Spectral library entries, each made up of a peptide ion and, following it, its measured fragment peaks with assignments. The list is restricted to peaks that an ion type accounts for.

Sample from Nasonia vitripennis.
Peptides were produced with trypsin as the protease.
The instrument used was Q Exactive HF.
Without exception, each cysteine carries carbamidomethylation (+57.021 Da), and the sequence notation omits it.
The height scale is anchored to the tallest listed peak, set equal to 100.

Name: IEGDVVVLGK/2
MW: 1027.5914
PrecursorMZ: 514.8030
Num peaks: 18
72.081 7 immonium V
84.081 6 immonium K-NH3
86.097 100 immonium L/I
102.055 5 immonium E
129.102 11 y1-H2O+
130.086 3 y1-NH3+
147.112 4 y1+
204.134 9 y2+
215.139 41 a2+
243.133 19 b2+
272.124 4 GDV internal
317.217 12 y3+
371.190 7 GDVV internal
416.286 9 y4+
614.422 4 y6+
729.452 2 y7+
786.471 25 y8+
915.511 12 y9+
Estimated confidence: 99%

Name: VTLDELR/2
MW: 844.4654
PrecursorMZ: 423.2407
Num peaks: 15
72.081 63 immonium V
74.061 13 immonium T
84.045 8 immonium E-H2O
86.097 100 immonium L/I
173.128 20 a2+
175.119 20 y1+
187.144 50 TL-CO internal
197.128 5 TL-H2O internal
201.123 13 b2+
215.139 8 TL internal
288.203 7 y2+
417.245 10 y3+
532.272 10 y4+
645.356 13 y5+
746.404 4 y6+
Estimated confidence: 99%

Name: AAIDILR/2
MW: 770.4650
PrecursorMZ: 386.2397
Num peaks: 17
86.097 100 immonium L/I
115.087 40 a2+
143.081 25 b2+
157.133 12 AI-CO internal
158.092 3 y1-NH3+
175.119 20 y1+
185.129 4 AI internal
201.123 6 ID-CO internal
229.117 7 ID internal
271.177 5 y2-NH3+
288.202 9 y2+
315.202 3 y5++
342.201 3 IDI internal
401.285 25 y3+
516.313 54 y4+
629.397 19 y5+
700.428 3 y6+
Estimated confidence: 99%

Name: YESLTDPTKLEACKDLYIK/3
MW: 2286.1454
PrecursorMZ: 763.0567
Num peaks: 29
173.128 14 SL-CO internal
201.123 11 SL internal
215.139 5 LT internal
260.197 12 y2+
265.118 100 a2+
293.112 69 b2+
327.202 13 PTK internal
362.133 20 b3-H2O+
380.145 31 b3+
423.259 9 y3+
475.215 6 b4-H2O+
536.343 16 y4+
640.366 6 PTKLEA internal
651.370 7 y5+
779.462 5 y6+
789.930 64 y13++
847.444 20 y14++
897.967 36 y15++
939.497 7 y7+
954.508 12 y16++
955.013 16 y16++ iso1
989.023 7 y17-H2O++
989.518 10 y17-NH3++
998.026 98 y17++
1010.533 14 y8+
1053.540 8 y18-H2O++
1062.549 15 y18++
1139.575 16 y9+
1252.667 15 y10+
Estimated confidence: 99%